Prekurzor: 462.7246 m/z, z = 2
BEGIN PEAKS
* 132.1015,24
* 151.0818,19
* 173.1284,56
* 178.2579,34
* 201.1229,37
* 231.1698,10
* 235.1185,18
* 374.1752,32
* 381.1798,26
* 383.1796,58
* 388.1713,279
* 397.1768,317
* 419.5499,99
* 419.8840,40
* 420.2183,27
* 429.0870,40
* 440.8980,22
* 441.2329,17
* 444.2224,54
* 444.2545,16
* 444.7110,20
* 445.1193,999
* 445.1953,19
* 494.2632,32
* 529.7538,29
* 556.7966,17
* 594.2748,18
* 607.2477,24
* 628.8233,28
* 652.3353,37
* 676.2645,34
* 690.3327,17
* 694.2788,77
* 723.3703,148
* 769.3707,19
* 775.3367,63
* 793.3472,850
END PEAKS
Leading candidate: HPGEADSVL (99%)
PTMs: none | Mass error: -0.2 ppm | Share of listed intensity explained: 47% | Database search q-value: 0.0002 | Protein: SURP and G-patch domain-containing protein 2 (SUGP2, Q8IX01) | Residues: 195-203 | Precursor neutral mass: 923.435 Da | Order not fixed by the main ion series: H1-P2, G3-D6
Ion assignments:
ion	m/z
y1	132.1015
y2	231.1698
b2	235.1185
b8-H2O++	388.1713
b8++	397.1768
b6	607.2477
b7-H2O	676.2645
y7	690.3327
b7	694.2788
y8-H2O	769.3707
b8-H2O	775.3367
b8	793.3472

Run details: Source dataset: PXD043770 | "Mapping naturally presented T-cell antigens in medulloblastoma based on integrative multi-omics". The material is from Homo sapiens. Recorded for this sample: material: brain tumor tissue; clinical group: medulloblastoma; extract: HLA class I immunoprecipitation (W6/32). No protease step here; the peptides were measured undigested. Fragmentation was carried out by CID, with Orbitrap Fusion Lumos as the instrument.